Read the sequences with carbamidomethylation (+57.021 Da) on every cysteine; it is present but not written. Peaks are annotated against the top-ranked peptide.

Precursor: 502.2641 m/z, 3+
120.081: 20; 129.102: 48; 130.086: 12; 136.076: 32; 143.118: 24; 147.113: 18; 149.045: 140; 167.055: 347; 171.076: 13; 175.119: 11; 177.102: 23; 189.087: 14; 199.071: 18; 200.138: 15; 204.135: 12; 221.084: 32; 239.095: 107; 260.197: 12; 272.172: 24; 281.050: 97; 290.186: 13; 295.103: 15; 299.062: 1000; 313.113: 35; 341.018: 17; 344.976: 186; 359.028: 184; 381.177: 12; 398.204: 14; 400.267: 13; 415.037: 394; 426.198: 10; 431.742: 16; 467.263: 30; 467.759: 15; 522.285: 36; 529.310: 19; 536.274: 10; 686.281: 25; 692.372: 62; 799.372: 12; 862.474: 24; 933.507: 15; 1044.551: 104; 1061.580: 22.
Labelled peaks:
175.119,y_1+ +R
272.172,y_2+ +P
400.267,y_3+ +K
529.310,y_4+ +E
692.372,y_5+ +Y
862.474,y_7+ +GL
431.742,y_7++
933.507,y_8+ +A
467.263,y_8++
1061.580,y_9+ +Q
1044.551,y_9-NH3+
522.285,y_9-H2O++
199.071,b_2-H2O+
313.113,b_3-H2O+
426.198,b_4-H2O+
189.087,a_2+
136.076,imm. Y
Potential peptides:
1. ESNIQAGLYEKPR - 0.90
Elemental formula: C65H105N19O22
Mass error: +1.5 ppm
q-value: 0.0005
Species: Flavobacterium johnsoniae
Precursor neutral mass: 1503.770 Da
Stretches of unproven order: E1-I4, G7-L8

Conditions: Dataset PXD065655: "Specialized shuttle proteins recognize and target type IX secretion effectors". The analysed material came from Flavobacterium johnsoniae. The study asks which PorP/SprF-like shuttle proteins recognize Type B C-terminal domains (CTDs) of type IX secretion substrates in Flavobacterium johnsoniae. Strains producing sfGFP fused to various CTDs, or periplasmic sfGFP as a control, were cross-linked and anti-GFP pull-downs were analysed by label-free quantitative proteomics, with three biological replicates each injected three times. Recorded for this sample: strain: CJ1827 (streptomycin-resistant derivative of ATCC 17061); material: cell lysate; medium: Casitone Yeast Extract (CYE); extract: anti-GFP co-immunoprecipitation after DSSO cross-linking. Digestion was done with trypsin. Measured on Q Exactive Plus. Fragment peaks have been charge-reduced to 1+ wherever their charge could be determined.